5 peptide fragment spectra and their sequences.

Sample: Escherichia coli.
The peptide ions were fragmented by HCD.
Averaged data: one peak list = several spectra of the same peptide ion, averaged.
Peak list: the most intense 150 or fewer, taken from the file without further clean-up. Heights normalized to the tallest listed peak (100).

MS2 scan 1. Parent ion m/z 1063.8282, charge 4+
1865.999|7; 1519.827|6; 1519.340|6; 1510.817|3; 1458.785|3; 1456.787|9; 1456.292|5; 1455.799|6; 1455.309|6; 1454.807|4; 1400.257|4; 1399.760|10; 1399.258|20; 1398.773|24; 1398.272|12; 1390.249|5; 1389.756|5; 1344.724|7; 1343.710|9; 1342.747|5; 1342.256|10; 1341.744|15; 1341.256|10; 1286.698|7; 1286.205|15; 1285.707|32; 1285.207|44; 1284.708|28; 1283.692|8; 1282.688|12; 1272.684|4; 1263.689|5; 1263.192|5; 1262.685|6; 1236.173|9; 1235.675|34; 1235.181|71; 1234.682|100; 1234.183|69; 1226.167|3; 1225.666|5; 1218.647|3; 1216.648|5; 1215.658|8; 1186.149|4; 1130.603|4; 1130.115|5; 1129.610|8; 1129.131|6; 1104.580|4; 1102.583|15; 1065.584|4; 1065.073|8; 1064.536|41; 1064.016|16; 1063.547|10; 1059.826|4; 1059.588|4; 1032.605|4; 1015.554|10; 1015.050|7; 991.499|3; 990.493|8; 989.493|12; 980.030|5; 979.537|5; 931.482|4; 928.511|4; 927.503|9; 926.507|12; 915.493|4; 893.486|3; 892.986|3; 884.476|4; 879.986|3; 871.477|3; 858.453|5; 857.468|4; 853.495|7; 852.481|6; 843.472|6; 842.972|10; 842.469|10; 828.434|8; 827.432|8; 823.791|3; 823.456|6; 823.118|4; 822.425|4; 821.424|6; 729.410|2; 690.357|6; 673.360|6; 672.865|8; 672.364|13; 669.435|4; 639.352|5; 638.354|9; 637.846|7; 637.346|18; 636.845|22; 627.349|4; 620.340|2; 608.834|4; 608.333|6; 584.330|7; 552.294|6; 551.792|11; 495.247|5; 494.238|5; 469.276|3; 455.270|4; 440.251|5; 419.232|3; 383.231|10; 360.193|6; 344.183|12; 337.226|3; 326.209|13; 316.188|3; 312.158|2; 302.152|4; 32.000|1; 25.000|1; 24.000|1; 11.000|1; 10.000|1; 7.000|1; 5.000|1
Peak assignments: 879.99 [y17 2+] | 915.49 [y18 2+] | 979.54 [y19 2+] | 1015.05 [y20 2+] | 1129.13 [y22 2+] | 1234.18 [y24 2+] | 823.12 [y24 3+] | 1284.71 [y25 2+] | 1341.26 [y26 2+] | 1398.77 [y27 2+] | 1519.34 [y30 2+] | 494.24 [b4] | 690.36 [b6] | 858.45 [b8] | 989.49 [b9] | 1102.58 [b10] | 551.79 [b10 2+] | 1215.66 [b11] | 608.33 [b11 2+] | 1272.68 [b12] | 636.85 [b12 2+] | 1343.71 [b13] | 672.36 [b13 2+] | 871.48 [y17-NH3 2+] | 1225.67 [y24-NH3 2+] | 1389.76 [y27-H2O 2+] | 1510.82 [y30-NH3 2+] | 884.48 [b17-H2O 2+] | 1866.00 [b18-NH3] | 1059.59 [precursor-NH3 4+] | 638.35 [int PIEVAQ] | 552.29 [b10 2+ iso1] | 608.83 [b11 2+ iso1] | 637.35 [b12 2+ iso1] | 637.85 [b12 2+ iso2] | 639.35 [int PIEVAQ iso1] | 672.87 [b13 2+ iso1] | 673.36 [b13 2+ iso2] | 823.46 [y24 3+ iso1] | 823.79 [y24 3+ iso2] | 980.03 [y19 2+ iso1] | 990.49 [b9 iso1] | 991.50 [b9 iso2] | 1015.55 [y20 2+ iso1] | 1059.83 [precursor-NH3 4+ iso1] | 1216.65 [b11 iso1] | 1226.17 [y24-NH3 2+ iso1] | 1234.68 [y24 2+ iso1] | 1235.18 [y24 2+ iso2] | 1235.68 [y24 2+ iso3] | 1285.21 [y25 2+ iso1] | 1285.71 [y25 2+ iso2] | 1286.21 [y25 2+ iso3] | 1341.74 [y26 2+ iso1] | 1342.26 [y26 2+ iso2] | 1342.75 [y26 2+ iso3] | 1344.72 [b13 iso1] | 1390.25 [y27-H2O 2+ iso1] | 1399.26 [y27 2+ iso1] | 1399.76 [y27 2+ iso2] | 1400.26 [y27 2+ iso3] | 1519.83 [y30 2+ iso1]
Candidates:
1) DQLHPVPAMLLGALN[+0.9840]LTPIEVAQAFQTIASGGNRAPLSALR	highly likely

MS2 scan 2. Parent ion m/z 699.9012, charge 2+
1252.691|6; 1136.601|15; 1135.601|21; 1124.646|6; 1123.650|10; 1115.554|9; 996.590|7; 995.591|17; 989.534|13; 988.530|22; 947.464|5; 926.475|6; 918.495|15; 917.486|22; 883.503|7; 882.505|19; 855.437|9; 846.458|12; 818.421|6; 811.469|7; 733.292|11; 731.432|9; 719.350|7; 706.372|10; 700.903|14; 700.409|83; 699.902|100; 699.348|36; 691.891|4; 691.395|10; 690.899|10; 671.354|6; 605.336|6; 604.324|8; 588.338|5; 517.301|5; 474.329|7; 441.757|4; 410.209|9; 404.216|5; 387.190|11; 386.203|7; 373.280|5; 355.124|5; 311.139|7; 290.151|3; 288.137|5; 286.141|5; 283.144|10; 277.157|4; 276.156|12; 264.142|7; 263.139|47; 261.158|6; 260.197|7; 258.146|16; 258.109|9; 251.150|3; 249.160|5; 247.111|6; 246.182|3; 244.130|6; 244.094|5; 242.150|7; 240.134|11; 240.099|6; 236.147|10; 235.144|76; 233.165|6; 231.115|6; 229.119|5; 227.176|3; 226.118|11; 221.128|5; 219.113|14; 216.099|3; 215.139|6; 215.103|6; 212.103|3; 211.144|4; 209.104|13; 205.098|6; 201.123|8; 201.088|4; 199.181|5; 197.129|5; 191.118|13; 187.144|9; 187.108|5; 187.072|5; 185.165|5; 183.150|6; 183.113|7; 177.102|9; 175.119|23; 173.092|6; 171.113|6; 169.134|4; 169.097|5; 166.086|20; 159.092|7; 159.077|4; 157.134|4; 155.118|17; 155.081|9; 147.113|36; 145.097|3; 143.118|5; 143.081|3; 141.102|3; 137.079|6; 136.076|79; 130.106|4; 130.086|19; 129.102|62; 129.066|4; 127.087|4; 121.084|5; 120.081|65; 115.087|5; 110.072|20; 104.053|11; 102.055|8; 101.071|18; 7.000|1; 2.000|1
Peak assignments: 147.11 [y1] | 276.16 [y2] | 404.22 [y3] | 517.30 [y4] | 588.34 [y5] | 201.09 [b2] | 811.47 [b7] | 882.51 [b8] | 441.76 [b8 2+] | 995.59 [b9] | 1123.65 [b10] | 1252.69 [b11] | 129.10 [y1-H2O] | 130.09 [y1-NH3] | 258.15 [y2-H2O] | 386.20 [y3-H2O] | 387.19 [y3-NH3] | 102.06 [a1] | 173.09 [a2] | 690.90 [precursor-H2O 2+] | 691.40 [precursor-NH3 2+] | 699.90 [precursor 2+] | 101.07 [imm(Q)] | 130.11 [y1-H2O iso1] | 277.16 [y2 iso1] | 691.89 [precursor-NH3 2+ iso1] | 700.41 [precursor 2+ iso1] | 700.90 [precursor 2+ iso2] | 883.50 [b8 iso1] | 996.59 [b9 iso1] | 1124.65 [b10 iso1]
Candidates:
1) EALRDLLALQEK	almost certain

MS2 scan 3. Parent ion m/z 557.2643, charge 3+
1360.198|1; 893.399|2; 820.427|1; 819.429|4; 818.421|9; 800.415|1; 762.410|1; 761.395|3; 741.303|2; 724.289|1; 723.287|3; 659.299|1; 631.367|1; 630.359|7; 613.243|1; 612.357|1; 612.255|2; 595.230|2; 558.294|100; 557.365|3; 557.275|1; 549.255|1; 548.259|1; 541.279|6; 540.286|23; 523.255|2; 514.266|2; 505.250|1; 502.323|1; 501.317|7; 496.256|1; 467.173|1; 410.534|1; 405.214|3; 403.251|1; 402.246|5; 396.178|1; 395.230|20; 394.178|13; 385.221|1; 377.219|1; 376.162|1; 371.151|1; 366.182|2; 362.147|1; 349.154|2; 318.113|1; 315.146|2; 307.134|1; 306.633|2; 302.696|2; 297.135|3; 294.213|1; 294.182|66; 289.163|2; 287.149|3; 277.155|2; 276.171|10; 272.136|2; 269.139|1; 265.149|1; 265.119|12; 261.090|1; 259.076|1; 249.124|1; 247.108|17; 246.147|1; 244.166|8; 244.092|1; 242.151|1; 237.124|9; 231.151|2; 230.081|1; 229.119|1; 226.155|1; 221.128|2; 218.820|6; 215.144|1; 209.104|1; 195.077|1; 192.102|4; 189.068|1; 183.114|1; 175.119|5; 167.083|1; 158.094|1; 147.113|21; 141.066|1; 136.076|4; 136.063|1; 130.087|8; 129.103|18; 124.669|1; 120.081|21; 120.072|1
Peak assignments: 175.12 [y1] | 289.16 [y2] | 402.25 [y3] | 501.32 [y4] | 630.36 [y5] | 259.08 [b2] | 467.17 [b4] | 595.23 [b5] | 723.29 [b6] | 362.15 [b6 2+] | 893.40 [b8] | 158.09 [y1-NH3] | 272.14 [y2-NH3] | 385.22 [y3-NH3] | 612.36 [y5-H2O] | 195.08 [b2-CH4SO] | 659.30 [b6-CH4SO] | 403.25 [y3 iso1] | 502.32 [y4 iso1] | 631.37 [y5 iso1] | 724.29 [b6 iso1]
Candidates:
1) E[-18.0106]M[+15.9949]AHQQIGM[+15.9949]EVLNR	highly likely

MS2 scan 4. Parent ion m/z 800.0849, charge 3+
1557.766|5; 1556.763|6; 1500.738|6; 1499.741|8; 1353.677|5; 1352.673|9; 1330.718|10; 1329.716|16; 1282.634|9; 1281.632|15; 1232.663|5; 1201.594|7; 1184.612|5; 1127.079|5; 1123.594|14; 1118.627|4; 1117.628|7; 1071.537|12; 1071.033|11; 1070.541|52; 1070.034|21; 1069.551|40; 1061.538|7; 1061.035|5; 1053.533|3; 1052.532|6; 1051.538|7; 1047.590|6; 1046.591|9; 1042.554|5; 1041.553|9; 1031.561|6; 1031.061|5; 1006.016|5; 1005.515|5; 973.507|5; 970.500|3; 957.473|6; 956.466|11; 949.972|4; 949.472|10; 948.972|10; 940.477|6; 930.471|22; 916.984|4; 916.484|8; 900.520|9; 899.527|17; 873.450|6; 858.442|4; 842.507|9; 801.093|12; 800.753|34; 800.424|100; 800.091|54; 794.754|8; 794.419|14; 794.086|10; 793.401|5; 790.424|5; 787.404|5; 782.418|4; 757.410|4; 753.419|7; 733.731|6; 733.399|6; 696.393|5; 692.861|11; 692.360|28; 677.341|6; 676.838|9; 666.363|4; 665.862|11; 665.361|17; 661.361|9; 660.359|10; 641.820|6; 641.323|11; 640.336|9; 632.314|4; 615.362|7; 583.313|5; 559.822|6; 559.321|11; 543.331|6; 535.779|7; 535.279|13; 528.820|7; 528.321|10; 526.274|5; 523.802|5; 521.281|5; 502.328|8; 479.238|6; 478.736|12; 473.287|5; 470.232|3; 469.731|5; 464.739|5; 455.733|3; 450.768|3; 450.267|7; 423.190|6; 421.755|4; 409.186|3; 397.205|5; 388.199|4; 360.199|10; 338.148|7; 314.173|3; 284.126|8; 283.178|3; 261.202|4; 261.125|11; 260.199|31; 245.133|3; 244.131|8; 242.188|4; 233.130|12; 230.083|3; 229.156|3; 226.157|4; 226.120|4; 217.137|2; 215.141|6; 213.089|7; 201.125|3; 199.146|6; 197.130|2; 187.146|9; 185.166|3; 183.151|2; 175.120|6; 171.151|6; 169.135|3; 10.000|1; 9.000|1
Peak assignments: 260.20 [y2] | 502.33 [y4] | 842.51 [y7] | 421.76 [y7 2+] | 899.53 [y8] | 450.27 [y8 2+] | 1046.59 [y9] | 523.80 [y9 2+] | 1117.63 [y10] | 559.32 [y10 2+] | 1232.66 [y11] | 1329.72 [y12] | 665.36 [y12 2+] | 1031.06 [y18 2+] | 733.40 [y19 3+] | 338.15 [b3] | 409.19 [b4] | 793.40 [b7] | 397.21 [b7 2+] | 956.47 [b8] | 478.74 [b8 2+] | 1069.55 [b9] | 535.28 [b9 2+] | 1281.63 [b11] | 641.32 [b11 2+] | 1352.67 [b12] | 676.84 [b12 2+] | 1499.74 [b13] | 1556.76 [b14] | 948.97 [b17 2+] | 1005.52 [b18 2+] | 1070.03 [b19 2+] | 242.19 [y2-H2O] | 660.36 [b6-H2O] | 388.20 [b7-H2O 2+] | 469.73 [b8-H2O 2+] | 1051.54 [b9-H2O] | 526.27 [b9-H2O 2+] | 632.31 [b11-H2O 2+] | 1061.04 [b19-H2O 2+] | 1041.55 [a9] | 794.09 [precursor-H2O 3+] | 800.09 [precursor 3+] | 213.09 [int PD] | 226.16 [int PK] | 244.13 [int KD] | 283.18 [int GPK] | 284.13 [int PDA] | 583.31 [int PKDLE] | 696.39 [int PKDLEI] | 245.13 [int KD iso1] | 261.20 [y2 iso1] | 450.77 [y8 2+ iso1] | 470.23 [b8-H2O 2+ iso1] | 479.24 [b8 2+ iso1] | 535.78 [b9 2+ iso1] | 559.82 [y10 2+ iso1] | 641.82 [b11 2+ iso1] | 661.36 [b6-H2O iso1] | 665.86 [y12 2+ iso1] | 666.36 [y12 2+ iso2] | 677.34 [b12 2+ iso1] | 733.73 [y19 3+ iso1] | 794.42 [precursor-H2O 3+ iso1] | 794.75 [precursor-H2O 3+ iso2] | 800.42 [precursor 3+ iso1] | 800.75 [precursor 3+ iso2] | 801.09 [precursor 3+ iso3] | 900.52 [y8 iso1] | 949.47 [b17 2+ iso1] | 949.97 [b17 2+ iso2] | 957.47 [b8 iso1] | 1006.02 [b18 2+ iso1] | 1031.56 [y18 2+ iso1] | 1042.55 [a9 iso1] | 1047.59 [y9 iso1] | 1052.53 [b9-H2O iso1] | 1053.53 [b9-H2O iso2] | 1061.54 [b19-H2O 2+ iso1] | 1070.54 [b19 2+ iso1] | 1071.03 [b19 2+ iso2] | 1071.54 [b19 2+ iso3] | 1118.63 [y10 iso1] | 1282.63 [b11 iso1] | 1330.72 [y12 iso1] | 1353.68 [b12 iso1] | 1500.74 [b13 iso1] | 1557.77 [b14 iso1]
Candidates:
1) EAHALRDYLPDAFGPKDLEIK	almost certain

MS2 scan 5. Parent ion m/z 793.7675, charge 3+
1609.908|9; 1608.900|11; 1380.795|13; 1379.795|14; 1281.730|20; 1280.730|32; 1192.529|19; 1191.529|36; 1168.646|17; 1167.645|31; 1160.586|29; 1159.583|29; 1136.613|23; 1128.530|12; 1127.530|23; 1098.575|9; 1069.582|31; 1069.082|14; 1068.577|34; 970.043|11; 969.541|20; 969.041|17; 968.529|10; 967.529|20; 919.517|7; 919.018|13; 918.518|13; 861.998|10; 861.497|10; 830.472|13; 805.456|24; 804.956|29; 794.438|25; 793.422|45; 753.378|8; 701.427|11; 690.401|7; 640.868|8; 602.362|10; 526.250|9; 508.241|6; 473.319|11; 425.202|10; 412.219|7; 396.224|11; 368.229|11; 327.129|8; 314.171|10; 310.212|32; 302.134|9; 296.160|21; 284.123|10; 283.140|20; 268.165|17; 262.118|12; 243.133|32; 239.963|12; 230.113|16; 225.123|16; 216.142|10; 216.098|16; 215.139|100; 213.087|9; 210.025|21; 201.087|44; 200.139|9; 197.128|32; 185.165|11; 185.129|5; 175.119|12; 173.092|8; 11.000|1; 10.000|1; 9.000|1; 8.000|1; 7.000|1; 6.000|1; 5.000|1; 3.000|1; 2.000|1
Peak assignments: 473.32 [y4] | 602.36 [y5] | 701.43 [y6] | 830.47 [y7] | 967.53 [y8] | 1068.58 [y9] | 1167.65 [y10] | 1280.73 [y11] | 640.87 [y11 2+] | 1379.80 [y12] | 690.40 [y12 2+] | 1608.90 [y14] | 804.96 [y14 2+] | 861.50 [y15 2+] | 918.52 [y16 2+] | 969.04 [y17 2+] | 243.13 [b2] | 314.17 [b3] | 225.12 [b2-H2O] | 296.16 [b3-H2O] | 425.20 [b4-H2O] | 526.25 [b5-H2O] | 753.38 [b7-H2O] | 215.14 [a2] | 173.09 [int AE-CO] | 185.13 [int LA] | 201.09 [int AE] | 216.10 [int TN] | 230.11 [int TQ] | 284.12 [int AET-H2O] | 302.13 [int AET] | 216.14 [a2 iso1] | 805.46 [y14 2+ iso1] | 862.00 [y15 2+ iso1] | 919.02 [y16 2+ iso1] | 919.52 [y16 2+ iso2] | 968.53 [y8 iso1] | 969.54 [y17 2+ iso1] | 970.04 [y17 2+ iso2] | 1069.58 [y9 iso1] | 1168.65 [y10 iso1] | 1281.73 [y11 iso1] | 1380.80 [y12 iso1] | 1609.91 [y14 iso1]
Candidates:
1) ELAETNITQVIVTHEVEVARK	almost certain